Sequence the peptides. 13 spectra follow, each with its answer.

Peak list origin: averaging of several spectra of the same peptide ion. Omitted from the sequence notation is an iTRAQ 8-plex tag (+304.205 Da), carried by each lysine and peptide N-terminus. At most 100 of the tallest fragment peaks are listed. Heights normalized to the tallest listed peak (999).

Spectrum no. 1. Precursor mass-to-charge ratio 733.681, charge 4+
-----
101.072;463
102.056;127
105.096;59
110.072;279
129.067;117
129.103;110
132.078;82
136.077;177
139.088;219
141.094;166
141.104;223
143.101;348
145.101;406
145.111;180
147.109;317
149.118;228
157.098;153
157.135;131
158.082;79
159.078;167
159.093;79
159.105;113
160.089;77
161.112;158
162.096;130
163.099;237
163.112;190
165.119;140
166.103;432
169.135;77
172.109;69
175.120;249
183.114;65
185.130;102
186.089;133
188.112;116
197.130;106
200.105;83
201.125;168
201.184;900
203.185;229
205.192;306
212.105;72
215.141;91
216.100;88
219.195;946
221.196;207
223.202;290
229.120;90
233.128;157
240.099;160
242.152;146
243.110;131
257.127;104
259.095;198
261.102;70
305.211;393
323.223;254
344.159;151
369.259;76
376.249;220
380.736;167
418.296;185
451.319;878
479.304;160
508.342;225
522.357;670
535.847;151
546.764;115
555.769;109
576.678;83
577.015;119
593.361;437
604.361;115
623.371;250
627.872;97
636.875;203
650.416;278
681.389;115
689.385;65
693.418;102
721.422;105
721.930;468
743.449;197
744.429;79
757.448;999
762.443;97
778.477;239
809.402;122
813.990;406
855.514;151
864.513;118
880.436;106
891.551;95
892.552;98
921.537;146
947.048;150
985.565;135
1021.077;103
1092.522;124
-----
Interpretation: KGYIN(deam)SLGALTGGQALQQAK
How sure: confident, 99%
Peak labels:
101.072  Imm-Q
136.077  Imm-Y
216.100  internal-TGG
242.152  internal-LGA
243.110  internal-GGQ
257.127  internal-GQA
305.211  intact tag
344.159  internal-TGGQ
369.259  b1++
451.319  y1
479.304  b3++
522.357  y2
535.847  b4++
593.361  b5++
627.872  b6-H2O++
636.875  b6++
650.416  y3
693.418  b7++
721.930  b8++
757.448  b9++
778.477  y4
813.990  b10++
855.514  b11-H2O++
864.513  b11++
891.551  y5
892.552  y5 isotope
921.537  b13++
985.565  b14++
1021.077  b15++

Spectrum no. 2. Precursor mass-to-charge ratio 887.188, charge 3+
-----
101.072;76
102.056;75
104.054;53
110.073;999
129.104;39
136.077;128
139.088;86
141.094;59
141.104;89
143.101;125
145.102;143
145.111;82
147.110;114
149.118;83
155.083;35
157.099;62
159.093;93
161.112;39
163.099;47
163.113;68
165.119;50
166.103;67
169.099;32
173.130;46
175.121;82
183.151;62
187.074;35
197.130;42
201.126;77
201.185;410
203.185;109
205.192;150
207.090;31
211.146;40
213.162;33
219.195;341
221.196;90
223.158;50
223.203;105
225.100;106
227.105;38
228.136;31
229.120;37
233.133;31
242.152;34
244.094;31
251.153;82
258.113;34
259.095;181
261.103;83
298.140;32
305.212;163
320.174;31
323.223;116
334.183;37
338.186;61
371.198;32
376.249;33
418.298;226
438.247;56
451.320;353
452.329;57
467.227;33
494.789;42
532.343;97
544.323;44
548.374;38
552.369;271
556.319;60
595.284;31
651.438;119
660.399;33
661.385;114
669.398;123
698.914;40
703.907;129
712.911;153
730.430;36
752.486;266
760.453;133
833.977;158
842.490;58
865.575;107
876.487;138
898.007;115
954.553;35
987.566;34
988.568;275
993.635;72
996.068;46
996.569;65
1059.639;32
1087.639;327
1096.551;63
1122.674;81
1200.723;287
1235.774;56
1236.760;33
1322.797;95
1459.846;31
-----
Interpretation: LNEVDLVLHSLEQITVTK
How sure: confident, 99%
Peak labels:
101.072  Imm-Q
102.056  Imm-E
110.073  Imm-H
173.130  internal-SL-CO
201.126  internal-SL
207.090  internal-HS-H2O
213.162  internal-LV
223.158  internal-LH-CO
225.100  internal-HS
229.120  internal-EV
242.152  internal-QI
244.094  internal-NE
251.153  internal-LH
258.113  internal-EQ
305.212  intact tag
320.174  internal-LHS-H2O
338.186  internal-LHS
371.198  internal-LEQ
418.298  b1
451.320  y1
452.329  y1 isotope
467.227  internal-HSLE
532.343  b2
552.369  y2
651.438  y3
661.385  b3
669.398  b9++
703.907  b10-H2O++
712.911  b10++
730.430  y10++
752.486  y4
760.453  b4
833.977  b12++
865.575  y5
898.007  b13++
954.553  b14++
988.568  b6
993.635  y6
996.068  b15-H2O++
996.569  b15-NH3++
1059.639  a7
1087.639  b7
1122.674  y7
1200.723  b8
1235.774  y8
1236.760  y8 isotope
1322.797  y9
1459.846  y10

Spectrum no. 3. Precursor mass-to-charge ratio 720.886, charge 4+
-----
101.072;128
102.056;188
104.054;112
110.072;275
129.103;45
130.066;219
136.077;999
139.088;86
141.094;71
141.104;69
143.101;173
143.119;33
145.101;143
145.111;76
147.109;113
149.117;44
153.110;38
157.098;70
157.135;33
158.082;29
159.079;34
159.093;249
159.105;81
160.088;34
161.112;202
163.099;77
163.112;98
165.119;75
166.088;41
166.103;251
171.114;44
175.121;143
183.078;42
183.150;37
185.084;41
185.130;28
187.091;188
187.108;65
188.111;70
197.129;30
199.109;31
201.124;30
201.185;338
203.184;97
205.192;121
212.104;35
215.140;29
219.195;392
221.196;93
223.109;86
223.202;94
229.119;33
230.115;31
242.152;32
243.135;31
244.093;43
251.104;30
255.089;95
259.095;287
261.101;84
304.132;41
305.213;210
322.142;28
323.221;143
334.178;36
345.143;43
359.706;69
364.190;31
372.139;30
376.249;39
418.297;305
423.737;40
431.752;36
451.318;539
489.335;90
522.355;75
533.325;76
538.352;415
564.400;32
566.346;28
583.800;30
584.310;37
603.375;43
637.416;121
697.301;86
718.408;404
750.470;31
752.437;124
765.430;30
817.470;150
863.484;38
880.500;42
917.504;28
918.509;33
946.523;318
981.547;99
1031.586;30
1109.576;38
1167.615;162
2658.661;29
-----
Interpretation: LANDVEYGLASYIWTQDVSK
How sure: confident, 99%
Peak labels:
101.072  Imm-Q
102.056  Imm-E
136.077  Imm-Y
159.093  Imm-W
242.152  internal-GLA
304.132  internal-ASY-H2O
305.213  intact tag
322.142  internal-ASY
334.178  internal-YGL
345.143  internal-TQD
364.190  internal-SYI
418.297  b1
431.752  y5-H2O++
451.318  y1
489.335  b2
538.352  y2
584.310  y7++
603.375  b3
637.416  y3
718.408  b4
752.437  y4
817.470  b5
863.484  y5-NH3
880.500  y5
918.509  a6
946.523  b6
981.547  y6
1109.576  b7
1167.615  y7

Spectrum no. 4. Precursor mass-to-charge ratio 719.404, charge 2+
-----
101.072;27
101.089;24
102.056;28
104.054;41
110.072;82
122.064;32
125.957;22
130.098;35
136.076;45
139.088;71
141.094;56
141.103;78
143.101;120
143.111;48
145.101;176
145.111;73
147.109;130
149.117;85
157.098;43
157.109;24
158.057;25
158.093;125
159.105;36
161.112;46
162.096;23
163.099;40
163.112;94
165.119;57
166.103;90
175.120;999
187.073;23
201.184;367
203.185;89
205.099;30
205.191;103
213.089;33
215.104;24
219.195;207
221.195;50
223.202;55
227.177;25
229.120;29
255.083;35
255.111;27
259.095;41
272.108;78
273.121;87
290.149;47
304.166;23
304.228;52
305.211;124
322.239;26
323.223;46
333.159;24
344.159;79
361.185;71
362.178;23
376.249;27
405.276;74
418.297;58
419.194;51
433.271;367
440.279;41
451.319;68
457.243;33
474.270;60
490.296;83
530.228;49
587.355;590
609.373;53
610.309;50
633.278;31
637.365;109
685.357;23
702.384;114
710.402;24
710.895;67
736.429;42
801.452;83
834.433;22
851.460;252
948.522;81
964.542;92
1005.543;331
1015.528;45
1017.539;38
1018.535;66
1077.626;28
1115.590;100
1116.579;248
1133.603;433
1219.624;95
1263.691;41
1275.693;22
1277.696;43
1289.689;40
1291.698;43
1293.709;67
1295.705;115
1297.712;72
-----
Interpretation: QGFVDLLADR
How sure: confident, 99%
Peak labels:
101.072  Imm-Q
157.109  y1-H2O
158.093  y1-NH3
175.120  y1
187.073  internal-AD
205.099  internal-GF
215.104  internal-VD
227.177  internal-LL
229.120  internal-DL
273.121  y2-NH3
290.149  y2
304.166  internal-GFV
305.211  intact tag
344.159  y3-NH3
361.185  y3
362.178  internal-FVD
405.276  a1
419.194  internal-GFVD
433.271  b1
457.243  y4-NH3
474.270  y4
490.296  b2
587.355  y5
609.373  a3
637.365  b3
685.357  y6-NH3
702.384  y6
710.402  prec-H2O++
710.895  prec-NH3++
736.429  b4
801.452  y7
834.433  b5-NH3
851.460  b5
948.522  y8
964.542  b6
1005.543  y9
1077.626  b7
1263.691  b9

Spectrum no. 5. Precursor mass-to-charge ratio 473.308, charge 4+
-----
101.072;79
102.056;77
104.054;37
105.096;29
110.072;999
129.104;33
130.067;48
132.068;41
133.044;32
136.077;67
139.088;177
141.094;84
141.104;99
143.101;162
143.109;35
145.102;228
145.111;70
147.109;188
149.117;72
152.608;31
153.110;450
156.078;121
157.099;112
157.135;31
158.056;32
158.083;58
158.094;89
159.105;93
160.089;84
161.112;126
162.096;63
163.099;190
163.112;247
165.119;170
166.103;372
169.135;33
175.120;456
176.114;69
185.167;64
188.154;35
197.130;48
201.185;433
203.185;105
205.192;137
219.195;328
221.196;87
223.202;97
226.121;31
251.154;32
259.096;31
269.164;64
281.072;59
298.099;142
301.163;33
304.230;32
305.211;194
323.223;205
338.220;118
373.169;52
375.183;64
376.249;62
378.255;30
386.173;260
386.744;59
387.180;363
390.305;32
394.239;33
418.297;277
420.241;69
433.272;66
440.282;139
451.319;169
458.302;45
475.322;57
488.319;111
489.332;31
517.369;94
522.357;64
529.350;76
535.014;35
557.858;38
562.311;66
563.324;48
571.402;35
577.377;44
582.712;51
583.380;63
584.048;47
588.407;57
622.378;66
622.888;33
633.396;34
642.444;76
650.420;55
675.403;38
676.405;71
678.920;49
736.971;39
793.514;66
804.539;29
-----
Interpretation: IVIERPAKSIR
How sure: fairly confident, 90%
Peak labels:
102.056  Imm-E
158.094  y1-NH3
175.120  y1
305.211  intact tag
390.305  a1
418.297  b1
458.302  b5++
488.319  y6++
517.369  b2
535.014  b9+++
557.858  y7-NH3++
622.378  y8-NH3++
622.888  y8-NH3++ isotope
678.920  y9-NH3++
736.971  y10++

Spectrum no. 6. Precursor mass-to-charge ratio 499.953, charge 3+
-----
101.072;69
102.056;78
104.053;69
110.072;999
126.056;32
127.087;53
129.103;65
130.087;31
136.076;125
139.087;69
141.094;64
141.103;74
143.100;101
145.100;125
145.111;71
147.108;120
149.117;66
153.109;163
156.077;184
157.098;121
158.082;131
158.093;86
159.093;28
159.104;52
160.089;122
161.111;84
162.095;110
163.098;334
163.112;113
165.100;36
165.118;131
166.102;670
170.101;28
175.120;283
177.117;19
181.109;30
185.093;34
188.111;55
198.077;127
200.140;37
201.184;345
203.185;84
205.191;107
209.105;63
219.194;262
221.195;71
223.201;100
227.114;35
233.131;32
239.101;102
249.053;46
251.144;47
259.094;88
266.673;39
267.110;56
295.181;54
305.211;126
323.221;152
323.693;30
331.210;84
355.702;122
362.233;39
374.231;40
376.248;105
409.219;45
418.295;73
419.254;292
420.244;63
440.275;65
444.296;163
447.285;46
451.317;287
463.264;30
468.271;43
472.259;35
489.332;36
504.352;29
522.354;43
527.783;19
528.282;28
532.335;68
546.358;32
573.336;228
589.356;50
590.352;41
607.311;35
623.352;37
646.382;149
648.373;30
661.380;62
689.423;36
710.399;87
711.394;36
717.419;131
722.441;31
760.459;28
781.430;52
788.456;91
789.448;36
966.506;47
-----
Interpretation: NLGGAAHEIGVR
How sure: confident, 99%
Peak labels:
102.056  Imm-E
110.072  Imm-H
158.093  y1-NH3
159.093  y1-NH3 isotope
166.102  y3++
175.120  y1
305.211  intact tag
331.210  y3
355.702  y6++
419.254  b1
444.296  y4
463.264  b7++
504.352  a2
527.783  b8++
532.335  b2
573.336  y5
589.356  b3
646.382  b4
689.423  a5
710.399  y6
711.394  y6 isotope
717.419  b5
760.459  a6
781.430  y7
788.456  b6
789.448  b6 isotope
966.506  y10

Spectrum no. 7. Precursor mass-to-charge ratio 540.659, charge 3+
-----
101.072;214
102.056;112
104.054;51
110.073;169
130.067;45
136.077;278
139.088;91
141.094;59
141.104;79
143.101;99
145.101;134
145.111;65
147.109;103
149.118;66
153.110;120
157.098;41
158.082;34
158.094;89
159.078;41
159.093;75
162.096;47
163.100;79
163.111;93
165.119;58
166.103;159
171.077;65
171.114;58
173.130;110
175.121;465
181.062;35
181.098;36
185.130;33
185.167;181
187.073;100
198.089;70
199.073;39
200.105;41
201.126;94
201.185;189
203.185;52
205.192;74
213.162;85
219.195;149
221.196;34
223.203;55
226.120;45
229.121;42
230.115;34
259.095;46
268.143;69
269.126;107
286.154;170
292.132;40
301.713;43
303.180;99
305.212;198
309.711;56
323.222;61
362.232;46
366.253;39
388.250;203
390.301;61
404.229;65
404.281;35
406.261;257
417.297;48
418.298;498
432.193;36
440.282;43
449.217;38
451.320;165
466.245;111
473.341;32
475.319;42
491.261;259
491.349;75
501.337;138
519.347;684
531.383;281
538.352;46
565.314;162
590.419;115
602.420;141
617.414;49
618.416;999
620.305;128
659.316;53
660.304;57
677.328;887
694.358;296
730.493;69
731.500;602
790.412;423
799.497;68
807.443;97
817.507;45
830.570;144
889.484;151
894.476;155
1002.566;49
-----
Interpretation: TLVLVIGESTQR
How sure: confident, 99%
Peak labels:
101.072  Imm-Q
102.056  Imm-E
158.094  y1-NH3
159.078  internal-GE-CO
171.114  internal-IG
175.121  y1
185.167  internal-LV-CO
187.073  internal-GE
213.162  internal-LV
230.115  internal-TQ
286.154  y2-NH3
303.180  y2
305.212  intact tag
404.229  y3
406.261  b1
491.261  y4
491.349  a2
501.337  b2-H2O
519.347  b2
590.419  a3
618.416  b3
620.305  y5
659.316  y6-H2O
660.304  y6-NH3
677.328  y6
731.500  b4
790.412  y7
830.570  b5
889.484  y8
1002.566  y9

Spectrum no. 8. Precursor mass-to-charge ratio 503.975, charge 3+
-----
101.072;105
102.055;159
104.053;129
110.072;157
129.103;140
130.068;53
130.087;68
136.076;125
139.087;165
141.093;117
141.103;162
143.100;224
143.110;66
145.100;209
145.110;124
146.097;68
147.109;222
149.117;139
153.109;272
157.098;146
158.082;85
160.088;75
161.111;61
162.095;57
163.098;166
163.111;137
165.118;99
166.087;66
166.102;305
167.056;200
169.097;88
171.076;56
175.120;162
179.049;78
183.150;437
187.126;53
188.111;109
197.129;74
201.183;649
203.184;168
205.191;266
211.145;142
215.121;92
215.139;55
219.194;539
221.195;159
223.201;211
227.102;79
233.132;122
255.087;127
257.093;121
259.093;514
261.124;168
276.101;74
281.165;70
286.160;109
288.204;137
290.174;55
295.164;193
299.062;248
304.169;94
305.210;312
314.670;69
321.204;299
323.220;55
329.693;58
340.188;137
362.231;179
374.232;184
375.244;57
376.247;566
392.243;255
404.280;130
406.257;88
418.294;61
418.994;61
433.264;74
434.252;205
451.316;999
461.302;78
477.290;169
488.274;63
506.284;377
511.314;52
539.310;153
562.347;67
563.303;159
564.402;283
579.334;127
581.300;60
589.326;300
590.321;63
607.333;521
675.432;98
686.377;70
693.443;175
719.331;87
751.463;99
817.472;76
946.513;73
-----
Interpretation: SNTPIELK
How sure: confident, 99%
Peak labels:
102.055  Imm-E
305.210  intact tag
340.188  internal-PIE
392.243  b1
451.316  y1
488.274  b2-H2O
506.284  b2
564.402  y2
579.334  a3
589.326  b3-H2O
590.321  b3-H2O isotope
607.333  b3
675.432  y3-H2O
686.377  b4-H2O
693.443  y3
817.472  b5
946.513  b6

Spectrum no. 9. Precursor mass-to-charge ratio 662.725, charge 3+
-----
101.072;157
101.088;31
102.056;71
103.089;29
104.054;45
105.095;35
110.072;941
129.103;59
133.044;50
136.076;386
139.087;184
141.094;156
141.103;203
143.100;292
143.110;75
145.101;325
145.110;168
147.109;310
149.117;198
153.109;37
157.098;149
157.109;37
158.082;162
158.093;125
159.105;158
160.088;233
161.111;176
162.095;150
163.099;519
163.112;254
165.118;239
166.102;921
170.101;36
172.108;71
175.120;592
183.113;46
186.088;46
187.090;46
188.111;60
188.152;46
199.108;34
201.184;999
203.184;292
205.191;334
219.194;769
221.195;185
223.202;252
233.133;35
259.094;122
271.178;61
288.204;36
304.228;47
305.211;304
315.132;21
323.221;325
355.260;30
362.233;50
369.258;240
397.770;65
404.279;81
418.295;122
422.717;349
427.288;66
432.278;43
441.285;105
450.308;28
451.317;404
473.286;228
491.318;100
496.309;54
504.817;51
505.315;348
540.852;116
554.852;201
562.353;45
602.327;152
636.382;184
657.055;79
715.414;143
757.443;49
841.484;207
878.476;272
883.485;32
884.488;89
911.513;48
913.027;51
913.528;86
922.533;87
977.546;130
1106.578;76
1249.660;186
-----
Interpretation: KGSQVYIEGQLR
How sure: confident, 99%
Peak labels:
101.072  Imm-Q
102.056  Imm-E
136.076  Imm-Y
157.109  y1-H2O
158.093  y1-NH3
175.120  y1
271.178  y2-NH3
288.204  y2
305.211  intact tag
315.132  internal-EGQ
369.258  b1++
397.770  b2++
432.278  b3-H2O++
441.285  b3++
473.286  y4
496.309  b4-H2O++
505.315  b4++
554.852  b5++
602.327  y5
636.382  b6++
657.055  prec-NH3+++
715.414  y6
757.443  b8++
841.484  b10-NH3++
878.476  y7
977.546  y8
1249.660  y11

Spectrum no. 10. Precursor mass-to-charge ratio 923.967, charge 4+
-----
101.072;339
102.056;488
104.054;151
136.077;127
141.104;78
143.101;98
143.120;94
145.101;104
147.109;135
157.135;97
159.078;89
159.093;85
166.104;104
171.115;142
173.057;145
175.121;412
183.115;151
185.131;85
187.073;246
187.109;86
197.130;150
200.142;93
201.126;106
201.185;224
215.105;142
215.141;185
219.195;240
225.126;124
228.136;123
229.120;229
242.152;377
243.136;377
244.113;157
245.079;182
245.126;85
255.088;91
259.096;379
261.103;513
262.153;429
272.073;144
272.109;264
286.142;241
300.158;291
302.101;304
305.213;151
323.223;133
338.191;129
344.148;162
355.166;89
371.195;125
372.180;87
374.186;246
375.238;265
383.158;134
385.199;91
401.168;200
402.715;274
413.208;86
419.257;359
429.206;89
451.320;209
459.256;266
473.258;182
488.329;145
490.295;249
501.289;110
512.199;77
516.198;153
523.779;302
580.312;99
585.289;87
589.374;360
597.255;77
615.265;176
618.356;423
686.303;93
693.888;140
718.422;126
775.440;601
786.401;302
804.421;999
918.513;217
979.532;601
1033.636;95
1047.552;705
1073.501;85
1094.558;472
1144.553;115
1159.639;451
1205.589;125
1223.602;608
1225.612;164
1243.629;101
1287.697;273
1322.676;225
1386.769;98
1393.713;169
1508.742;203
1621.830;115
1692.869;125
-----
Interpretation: NAQGELEIQVGDEVDVALDAVEDGFGETLLSR
How sure: confident, 99%
Peak labels:
101.072  Imm-Q
102.056  Imm-E
175.121  y1
245.126  y2-NH3
262.153  y2
286.142  internal-DVA
300.158  internal-GEL
302.101  internal-GDE
305.213  intact tag
344.148  internal-DEV
371.195  internal-EIQ
372.180  internal-ELE
375.238  y3
401.168  internal-VGDE
419.257  b1
429.206  internal-GELE
488.329  y4
490.295  b2
589.374  y5
618.356  b3
718.422  y6
775.440  y7
804.421  b5
979.532  y9
1094.558  y10
1159.639  b8
1205.589  y11-H2O
1223.602  y11
1287.697  b9
1322.676  y12
1386.769  b10
1393.713  y13
1508.742  y14
1621.830  y15
1692.869  y16

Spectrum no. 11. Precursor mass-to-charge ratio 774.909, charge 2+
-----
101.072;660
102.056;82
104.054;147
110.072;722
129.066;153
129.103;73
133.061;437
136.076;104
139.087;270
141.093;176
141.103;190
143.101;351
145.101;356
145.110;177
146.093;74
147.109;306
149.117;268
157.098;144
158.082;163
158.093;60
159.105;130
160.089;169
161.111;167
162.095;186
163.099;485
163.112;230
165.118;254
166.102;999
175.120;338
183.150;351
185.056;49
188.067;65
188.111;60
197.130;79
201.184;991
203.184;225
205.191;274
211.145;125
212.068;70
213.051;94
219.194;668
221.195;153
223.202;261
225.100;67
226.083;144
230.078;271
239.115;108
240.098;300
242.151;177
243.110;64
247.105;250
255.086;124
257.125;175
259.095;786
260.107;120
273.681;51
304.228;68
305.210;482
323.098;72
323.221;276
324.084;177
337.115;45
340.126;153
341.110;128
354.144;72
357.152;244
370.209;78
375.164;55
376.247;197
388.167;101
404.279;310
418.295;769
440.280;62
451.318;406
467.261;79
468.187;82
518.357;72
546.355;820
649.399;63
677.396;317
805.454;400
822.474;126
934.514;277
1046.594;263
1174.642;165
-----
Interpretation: LQMQQLQQNN
How sure: confident, 99%
Peak labels:
101.072  Imm-Q
104.054  Imm-M
133.061  y1
230.078  y2-NH3
247.105  y2
305.210  intact tag
357.152  y3-H2O
375.164  y3
418.295  b1
518.357  a2
546.355  b2
649.399  a3
677.396  b3
805.454  b4
1046.594  b6
1174.642  b7

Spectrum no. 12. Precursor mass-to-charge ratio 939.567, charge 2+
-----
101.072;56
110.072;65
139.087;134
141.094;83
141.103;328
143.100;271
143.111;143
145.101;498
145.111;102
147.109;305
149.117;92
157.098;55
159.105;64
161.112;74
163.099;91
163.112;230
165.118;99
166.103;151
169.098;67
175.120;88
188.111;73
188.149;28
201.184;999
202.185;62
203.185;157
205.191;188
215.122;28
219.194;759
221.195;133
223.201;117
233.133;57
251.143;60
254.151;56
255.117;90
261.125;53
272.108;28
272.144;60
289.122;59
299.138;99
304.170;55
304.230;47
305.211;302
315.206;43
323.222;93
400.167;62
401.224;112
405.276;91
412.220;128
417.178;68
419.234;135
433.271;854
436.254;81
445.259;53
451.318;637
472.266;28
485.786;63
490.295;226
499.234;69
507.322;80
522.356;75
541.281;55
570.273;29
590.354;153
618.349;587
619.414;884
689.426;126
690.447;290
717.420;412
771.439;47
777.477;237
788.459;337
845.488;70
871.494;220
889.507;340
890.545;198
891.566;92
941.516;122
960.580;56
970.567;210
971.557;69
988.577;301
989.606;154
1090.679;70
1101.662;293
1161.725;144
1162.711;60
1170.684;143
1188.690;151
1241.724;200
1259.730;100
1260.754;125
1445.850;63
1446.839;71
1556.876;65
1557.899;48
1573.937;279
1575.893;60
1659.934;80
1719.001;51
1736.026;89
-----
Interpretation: QGQVATVLSAPAK
How sure: confident, 99%
Peak labels:
101.072  Imm-Q
141.103  internal-AP-CO
169.098  internal-AP
305.211  intact tag
405.276  a1
433.271  b1
451.318  y1
490.295  b2
522.356  y2
590.354  a3
618.349  b3
619.414  y3
689.426  a4
690.447  y4
717.420  b4
771.439  b5-NH3
777.477  y5
788.459  b5
871.494  b6-H2O
889.507  b6
960.580  a7
970.567  b7-H2O
971.557  b7-NH3
988.577  b7
1090.679  y8
1101.662  b8
1161.725  y9
1162.711  y9 isotope
1170.684  b9-H2O
1188.690  b9
1241.724  b10-H2O
1259.730  b10
1260.754  b10 isotope
1445.850  y12
1446.839  y12 isotope

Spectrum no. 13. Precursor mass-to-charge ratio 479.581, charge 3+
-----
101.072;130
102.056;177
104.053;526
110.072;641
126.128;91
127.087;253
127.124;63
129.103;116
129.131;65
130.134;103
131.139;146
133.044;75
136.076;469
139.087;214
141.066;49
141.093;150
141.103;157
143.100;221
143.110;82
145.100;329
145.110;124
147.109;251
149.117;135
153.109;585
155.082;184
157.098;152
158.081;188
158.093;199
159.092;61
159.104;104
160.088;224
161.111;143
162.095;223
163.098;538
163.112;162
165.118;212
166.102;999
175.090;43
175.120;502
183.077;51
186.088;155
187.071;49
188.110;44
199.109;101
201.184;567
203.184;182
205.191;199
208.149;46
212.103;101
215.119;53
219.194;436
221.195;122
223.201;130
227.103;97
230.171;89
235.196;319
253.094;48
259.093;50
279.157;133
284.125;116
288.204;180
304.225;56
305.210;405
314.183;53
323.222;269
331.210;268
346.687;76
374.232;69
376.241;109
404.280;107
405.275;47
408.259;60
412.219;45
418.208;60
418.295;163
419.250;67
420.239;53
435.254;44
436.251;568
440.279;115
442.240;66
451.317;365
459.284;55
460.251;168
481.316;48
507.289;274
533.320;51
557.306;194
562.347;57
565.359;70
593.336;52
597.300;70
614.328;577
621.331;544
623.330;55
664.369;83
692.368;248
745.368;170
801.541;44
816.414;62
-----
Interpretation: MANAMGPEGVR
How sure: confident, 99%
Peak labels:
102.056  Imm-E
104.053  Imm-M
158.093  y1-NH3
175.120  y1
279.157  y5++
284.125  internal-GPE
305.210  intact tag
314.183  y3-NH3
331.210  y3
408.259  a1
436.251  b1
442.240  y4-H2O
460.251  y4
507.289  b2
557.306  y5
593.336  a3
597.300  y6-NH3
614.328  y6
621.331  b3
664.369  a4
692.368  b4
745.368  y7
816.414  y8

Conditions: The sample was taken from Escherichia coli. Peptide fragmentation: HCD.